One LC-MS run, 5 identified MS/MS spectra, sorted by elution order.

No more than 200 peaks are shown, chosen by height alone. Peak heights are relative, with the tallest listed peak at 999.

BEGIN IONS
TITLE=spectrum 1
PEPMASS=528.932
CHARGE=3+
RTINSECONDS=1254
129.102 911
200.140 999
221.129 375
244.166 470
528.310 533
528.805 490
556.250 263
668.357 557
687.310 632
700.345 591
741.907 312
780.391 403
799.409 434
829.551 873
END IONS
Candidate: KEWNEVVDGHFPK
Conf.: probable, 90%
Modifications: none; Stretches of unproven order: K1-E5, D8-F11, P12-K13
Fragment annotation: 129.10: y1-H2O, 244.17: y2, 687.31: b5, 700.35: y6, 799.41: y7

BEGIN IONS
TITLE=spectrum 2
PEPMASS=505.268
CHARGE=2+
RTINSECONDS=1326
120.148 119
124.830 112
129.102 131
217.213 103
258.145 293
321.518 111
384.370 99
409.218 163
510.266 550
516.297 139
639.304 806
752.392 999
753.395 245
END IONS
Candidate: SGILETSFR
Conf.: confident, 99%
Modifications: none; Stretches of unproven order: S1-I3, S7-R9
Fragment annotation: 258.15: b3, 409.22: y3, 510.27: y4, 639.30: y5, 752.39: y6, 753.40: y6 M+1

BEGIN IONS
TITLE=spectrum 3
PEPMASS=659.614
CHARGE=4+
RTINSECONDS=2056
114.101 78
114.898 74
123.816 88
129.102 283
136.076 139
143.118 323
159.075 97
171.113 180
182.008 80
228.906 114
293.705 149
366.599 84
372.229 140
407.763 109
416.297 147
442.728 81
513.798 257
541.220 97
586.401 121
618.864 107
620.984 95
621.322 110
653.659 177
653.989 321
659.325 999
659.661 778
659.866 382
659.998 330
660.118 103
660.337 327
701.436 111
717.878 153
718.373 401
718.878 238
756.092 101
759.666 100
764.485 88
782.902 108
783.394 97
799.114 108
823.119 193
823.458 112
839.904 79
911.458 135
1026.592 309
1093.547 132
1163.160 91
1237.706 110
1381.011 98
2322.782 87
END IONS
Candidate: GLAEEKDGVQLMKPIPDLDGLLKR
Conf.: probable, 90%
Modifications: none; Stretches of unproven order: G1-L2, A3-K13, P14-I15, P16-D17, G20-L21, L22-R24
Fragment annotation: 143.12: a2, 171.11: b2, 293.71: y5++, 407.76: y7++, 416.30: y3, 513.80: y9++, 586.40: y5, 618.86: y11++, 701.44: y6, 911.46: b17++, 1026.59: y9

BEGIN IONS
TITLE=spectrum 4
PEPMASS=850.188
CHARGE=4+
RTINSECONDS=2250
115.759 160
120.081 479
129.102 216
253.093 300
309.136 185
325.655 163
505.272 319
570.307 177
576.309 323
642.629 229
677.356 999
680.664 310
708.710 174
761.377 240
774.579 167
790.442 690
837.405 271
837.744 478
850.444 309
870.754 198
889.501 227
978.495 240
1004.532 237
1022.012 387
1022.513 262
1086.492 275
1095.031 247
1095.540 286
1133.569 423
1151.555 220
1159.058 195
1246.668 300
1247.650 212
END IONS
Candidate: DHGEGGSIIGYKPQDGDKAIIIEDVITAGSSVR
Conf.: probable, 90%
Modifications: none; Stretches of unproven order: D1-H2, G3-Y11, K12-A19, G29-R33
Fragment annotation: 253.09: b2, 505.27: y5, 576.31: y6, 642.63: b19+++, 677.36: y7, 790.44: y8, 889.50: y9, 1004.53: y10, 1086.49: b11, 1133.57: y11, 1246.67: y12

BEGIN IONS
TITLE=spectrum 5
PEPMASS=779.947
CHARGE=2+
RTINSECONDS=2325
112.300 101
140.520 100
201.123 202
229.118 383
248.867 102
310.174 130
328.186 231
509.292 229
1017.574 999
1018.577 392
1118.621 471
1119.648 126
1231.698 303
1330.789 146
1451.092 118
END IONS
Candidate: EVVLTPNYIELLR
Conf.: probable, 90%
Modifications: none; Stretches of unproven order: E1-V2, P6-R13
Fragment annotation: 201.12: a2, 229.12: b2, 310.17: b3-H2O, 328.19: b3, 509.29: y8++, 1017.57: y8, 1018.58: y8 M+1, 1118.62: y9, 1231.70: y10, 1330.79: y11

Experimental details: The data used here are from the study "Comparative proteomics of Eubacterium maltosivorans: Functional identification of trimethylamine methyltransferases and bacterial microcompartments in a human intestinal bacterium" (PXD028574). Sample: Eubacterium maltosivorans. Recorded for this sample: material: cells; medium: basal medium with 2.5 g/L peptone and 2.5 g/L yeast extract; time: late exponential phase. Enzymatic digestion was performed using trypsin. Data were collected with HCD fragmentation on Orbitrap Exploris 480.